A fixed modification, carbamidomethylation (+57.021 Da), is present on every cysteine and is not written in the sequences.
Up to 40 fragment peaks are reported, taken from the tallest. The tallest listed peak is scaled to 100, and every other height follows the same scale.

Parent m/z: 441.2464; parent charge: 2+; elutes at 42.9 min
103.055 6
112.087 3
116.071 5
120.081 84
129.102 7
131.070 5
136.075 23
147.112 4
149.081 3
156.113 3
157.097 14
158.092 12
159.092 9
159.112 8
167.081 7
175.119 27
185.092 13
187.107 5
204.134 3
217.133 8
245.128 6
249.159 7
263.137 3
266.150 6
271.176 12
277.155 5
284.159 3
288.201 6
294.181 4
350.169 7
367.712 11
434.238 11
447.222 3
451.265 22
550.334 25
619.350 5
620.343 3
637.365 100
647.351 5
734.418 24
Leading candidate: FPSVYLR (prob. 0.99)
Modifications: none; Calculated mass: 880.4807 Da; Error: -2.8 ppm; Cleavages seen: 6 of 6; Order taken from the database: none
Identified fragments:
- y1 +R, 175.119
- y2 +L, 288.201
- y3 +Y, 451.265
- y4 +V, 550.334
- y5 +S, 637.365
- y6 +P, 734.418
- y6^2, 367.712
- b2 +FP, 245.128
- y1-NH3, 158.092
- y2-NH3, 271.176
- y3-NH3, 434.238
- y5-H2O, 619.350
- y5-NH3, 620.343
- a2, 217.133
- int PS-CO, 157.097
- int SV-CO, 159.112
- int PS-H2O, 167.081
- int PS, 185.092
- int SV, 187.107
- int YL-CO, 249.159
- int VY, 263.137
- int PSV-H2O, 266.150
- int YL, 277.155
- int PSV, 284.159
- int SVY, 350.169
- int PSVY, 447.222
- Imm-R-NH3, 112.087
- Imm-F, 120.081
- Imm-Y, 136.075

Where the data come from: Organisms in this study: Mycobacterium tuberculosis and Homo sapiens. Sample conditions: extract: FASP tryptic digest. Digestion enzyme: trypsin. Mass spectrometer: Q Exactive. Fragmentation method: HCD.